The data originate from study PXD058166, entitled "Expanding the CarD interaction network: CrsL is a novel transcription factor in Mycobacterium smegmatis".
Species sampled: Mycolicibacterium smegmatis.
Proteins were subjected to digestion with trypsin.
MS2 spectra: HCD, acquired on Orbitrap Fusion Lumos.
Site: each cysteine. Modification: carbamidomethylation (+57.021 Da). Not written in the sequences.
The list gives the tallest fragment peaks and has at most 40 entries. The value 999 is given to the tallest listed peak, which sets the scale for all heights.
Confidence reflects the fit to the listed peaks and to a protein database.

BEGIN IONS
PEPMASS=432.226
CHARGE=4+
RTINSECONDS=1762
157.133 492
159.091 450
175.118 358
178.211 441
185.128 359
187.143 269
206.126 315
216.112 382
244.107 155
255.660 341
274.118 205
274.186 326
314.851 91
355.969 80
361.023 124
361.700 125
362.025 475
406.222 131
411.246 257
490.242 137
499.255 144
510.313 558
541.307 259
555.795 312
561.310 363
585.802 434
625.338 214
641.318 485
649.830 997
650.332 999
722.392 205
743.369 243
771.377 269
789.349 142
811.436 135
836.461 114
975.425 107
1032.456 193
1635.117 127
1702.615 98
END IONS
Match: LAGWQERYPDVHVR, 0.99
Calculated mass: 1724.8747 Da; Explained intensity: 65%; Measured neutral mass: 1724.875 Da; Residues whose order the peaks leave open: L1-A2, G3-W4, E6-Y8
Marked peaks:
- 175.118: y1
- 274.186: y2
- 411.246: y3
- 206.126: y3²⁺
- 510.313: y4
- 255.660: y4²⁺
- 625.338: y5
- 722.392: y6
- 361.700: y6²⁺
- 585.802: y9²⁺
- 649.830: y10²⁺
- 771.377: y12²⁺
- 185.128: b2
- 641.318: y10-NH3²⁺
- 157.133: a2
- 216.112: internal GW-CO
- 244.107: internal GW
- 159.091: Imm-W
- 650.332: y10²⁺ isotope